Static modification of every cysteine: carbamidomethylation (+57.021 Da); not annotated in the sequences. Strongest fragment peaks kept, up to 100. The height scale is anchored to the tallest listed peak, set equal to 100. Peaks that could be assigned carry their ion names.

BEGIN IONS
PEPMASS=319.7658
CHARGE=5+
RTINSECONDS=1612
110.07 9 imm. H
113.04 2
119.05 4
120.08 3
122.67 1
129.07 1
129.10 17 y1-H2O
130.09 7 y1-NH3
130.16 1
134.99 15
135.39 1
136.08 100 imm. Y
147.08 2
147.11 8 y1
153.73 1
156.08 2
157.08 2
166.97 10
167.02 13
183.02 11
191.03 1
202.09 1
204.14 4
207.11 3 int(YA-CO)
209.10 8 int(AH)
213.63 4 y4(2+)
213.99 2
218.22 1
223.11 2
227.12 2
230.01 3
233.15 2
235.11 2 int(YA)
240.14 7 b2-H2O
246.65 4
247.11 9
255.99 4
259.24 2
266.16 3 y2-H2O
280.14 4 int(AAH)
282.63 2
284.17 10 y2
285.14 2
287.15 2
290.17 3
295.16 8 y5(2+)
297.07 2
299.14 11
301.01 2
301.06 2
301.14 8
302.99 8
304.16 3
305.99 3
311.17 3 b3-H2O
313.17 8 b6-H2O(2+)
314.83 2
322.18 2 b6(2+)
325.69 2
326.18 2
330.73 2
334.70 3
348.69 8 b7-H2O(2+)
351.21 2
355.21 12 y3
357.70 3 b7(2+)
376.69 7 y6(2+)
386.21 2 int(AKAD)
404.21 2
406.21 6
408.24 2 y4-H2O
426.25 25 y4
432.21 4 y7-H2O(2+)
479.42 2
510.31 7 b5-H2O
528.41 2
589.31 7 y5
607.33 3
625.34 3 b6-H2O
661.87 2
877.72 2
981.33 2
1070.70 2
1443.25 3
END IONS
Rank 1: EKAKADAEYYAAHK 0.99
Elemental formula: C71H107N19O23 | Calculated monoisotopic mass: 1593.7787 Da | Matched intensity: 60% | Bond coverage: 8 of 13 | Protein: Erlin-1 (ERLIN1, O75477) | Protein positions: 256-269 | Organism: Homo sapiens | Residues whose order the peaks leave open: E1-D6

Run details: The biological material was derived from Homo sapiens. Peptides were generated by digestion with trypsin. Fragmentation was carried out by HCD.